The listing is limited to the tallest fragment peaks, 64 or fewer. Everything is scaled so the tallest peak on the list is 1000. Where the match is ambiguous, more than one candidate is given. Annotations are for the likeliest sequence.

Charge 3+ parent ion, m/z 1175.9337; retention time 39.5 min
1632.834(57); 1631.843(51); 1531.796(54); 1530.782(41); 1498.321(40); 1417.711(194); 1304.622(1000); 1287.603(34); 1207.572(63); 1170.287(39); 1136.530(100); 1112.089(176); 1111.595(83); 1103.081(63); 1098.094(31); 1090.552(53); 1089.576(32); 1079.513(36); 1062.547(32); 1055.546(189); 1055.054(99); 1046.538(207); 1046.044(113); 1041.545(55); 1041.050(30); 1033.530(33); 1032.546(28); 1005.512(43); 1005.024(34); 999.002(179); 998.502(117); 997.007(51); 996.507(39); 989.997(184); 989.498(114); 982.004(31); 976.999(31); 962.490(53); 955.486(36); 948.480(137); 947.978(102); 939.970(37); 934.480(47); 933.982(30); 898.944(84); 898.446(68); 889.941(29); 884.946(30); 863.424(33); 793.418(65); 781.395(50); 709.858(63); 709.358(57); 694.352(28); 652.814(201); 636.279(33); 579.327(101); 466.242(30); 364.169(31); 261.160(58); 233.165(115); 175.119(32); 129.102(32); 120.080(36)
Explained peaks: 1304.62 is y12; 1046.54 is b19-17^2+; 652.81 is y12^2+; 1417.71 is y13; 1055.55 is b19^2+ M+1; 990.00 is b18-17^2+; 999.00 is b18^2+ M+1; 1112.09 is b20^2+ M+1; 948.48 is b17^2+ M+1; 998.50 is b18^2+; 233.17 is a2; 989.50 is b18-18^2+; 1046.04 is b19-18^2+; 947.98 is b17^2+; 579.33 is y4; 1136.53 is y10; 1055.05 is b19^2+; 898.94 is b16^2+ M+1; 1111.60 is b20^2+; 898.45 is b16^2+; 793.42 is y6; 1103.08 is b20-17^2+; 1207.57 is y11; 709.86 is y13^2+ M+1; 261.16 is b2; 709.36 is y13^2+; 1632.83 is y15 M+1; 1531.80 is y14 M+1; 1090.55 is b10; 962.49 is b9; 1631.84 is y15; 781.40 is b14^2+; 1530.78 is y14; 1079.51 is y9; 120.08 is Imm-F; 1287.60 is y12-17; 636.28 is b6; 175.12 is y1; 1062.55 is a10; 364.17 is b3; 466.24 is y3; 889.94 is b16-17^2+; 694.35 is y5
Candidates, best first: {"FICSNAGLRQKVEDYAVTILPAGGNDVDLYQR": "99%"}
PTMs: none; Formula: C155H245N43O49S; Calculated mass: 3524.7722 Da; Intensity explained: 86%; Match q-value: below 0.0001; Protein: Type II and III secretion system protein (Amuc_1098, B2UR39); Residues: 393-424; Species: Akkermansia muciniphila; Order taken from the database: F1-I2, S4-A6, G7-R9, K11-D14, Y15-A16, G24-D26, Y30-Q31

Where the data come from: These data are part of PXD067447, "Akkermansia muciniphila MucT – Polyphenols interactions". Sample source (organism): Akkermansia muciniphila ATCC BAA-835. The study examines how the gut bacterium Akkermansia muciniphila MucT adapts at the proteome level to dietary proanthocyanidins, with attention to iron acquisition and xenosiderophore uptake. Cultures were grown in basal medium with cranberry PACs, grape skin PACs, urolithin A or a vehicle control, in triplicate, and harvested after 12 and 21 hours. Enzyme used for proteolysis: trypsin. Mass spectrometer: Orbitrap Exploris 480. Fragmentation method: HCD.